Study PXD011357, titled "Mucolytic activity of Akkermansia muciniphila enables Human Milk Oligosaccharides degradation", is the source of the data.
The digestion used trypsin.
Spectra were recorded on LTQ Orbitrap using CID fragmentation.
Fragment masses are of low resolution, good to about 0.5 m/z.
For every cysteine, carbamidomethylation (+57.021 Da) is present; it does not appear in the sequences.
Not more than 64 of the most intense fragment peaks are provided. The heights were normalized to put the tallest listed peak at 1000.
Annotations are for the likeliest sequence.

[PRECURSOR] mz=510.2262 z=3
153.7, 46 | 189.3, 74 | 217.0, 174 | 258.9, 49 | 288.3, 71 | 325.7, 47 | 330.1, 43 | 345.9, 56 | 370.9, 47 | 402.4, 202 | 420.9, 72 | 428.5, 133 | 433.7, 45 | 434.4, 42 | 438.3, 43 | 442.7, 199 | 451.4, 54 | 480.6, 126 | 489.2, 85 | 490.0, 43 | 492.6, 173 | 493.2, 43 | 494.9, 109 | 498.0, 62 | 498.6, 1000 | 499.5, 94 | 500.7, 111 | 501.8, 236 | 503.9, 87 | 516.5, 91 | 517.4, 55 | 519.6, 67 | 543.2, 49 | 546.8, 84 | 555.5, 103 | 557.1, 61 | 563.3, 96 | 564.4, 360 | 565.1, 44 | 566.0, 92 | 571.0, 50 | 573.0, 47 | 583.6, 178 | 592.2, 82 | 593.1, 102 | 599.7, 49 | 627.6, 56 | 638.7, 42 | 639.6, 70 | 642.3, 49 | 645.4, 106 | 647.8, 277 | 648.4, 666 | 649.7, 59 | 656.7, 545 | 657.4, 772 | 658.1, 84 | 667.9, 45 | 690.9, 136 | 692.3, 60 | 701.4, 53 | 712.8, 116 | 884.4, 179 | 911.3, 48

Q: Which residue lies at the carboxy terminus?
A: It is arginine (R).

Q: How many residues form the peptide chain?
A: A total of 14 residues.

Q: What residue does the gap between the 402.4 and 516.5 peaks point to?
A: The peaks are 114.1 apart, matching asparagine (N) with residue mass 114.0.

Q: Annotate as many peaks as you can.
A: 217.0: b2, 288.3: y2, 402.4: y4, 442.7: b8++, 498.6: b9-H2O++ or y5-H2O, 516.5: y5, 555.5: b10-H2O++, 564.4: b10++, 592.2: y11++, 645.4: y6, 656.7: y12++, 884.4: b8

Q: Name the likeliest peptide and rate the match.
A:
1. SEEQHGSEENGGIR [confident, 99%]

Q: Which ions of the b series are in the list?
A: b2, b8 and b10.